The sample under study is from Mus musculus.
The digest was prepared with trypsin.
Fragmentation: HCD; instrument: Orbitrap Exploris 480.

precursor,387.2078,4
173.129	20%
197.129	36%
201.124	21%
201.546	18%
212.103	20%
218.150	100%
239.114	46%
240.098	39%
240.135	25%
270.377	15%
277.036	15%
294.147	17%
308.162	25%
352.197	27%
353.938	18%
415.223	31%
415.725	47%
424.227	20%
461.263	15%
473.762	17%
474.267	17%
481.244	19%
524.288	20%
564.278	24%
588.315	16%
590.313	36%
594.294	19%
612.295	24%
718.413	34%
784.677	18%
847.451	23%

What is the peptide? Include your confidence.
QQLETVEKEKDAK [secure]

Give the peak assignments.
218.150,y(2)
239.114,b(2)-H2O
240.098,b(2)-NH3
590.313,y(5)
718.413,y(6)
415.223,y(7)-H2O^2
352.197,b(3)-H2O
847.451,y(7)
201.124,y(2)-NH3
424.227,y(7)^2
524.288,y(9)^2
481.244,b(4)-H2O
474.267,y(8)^2 isotope
473.762,y(8)^2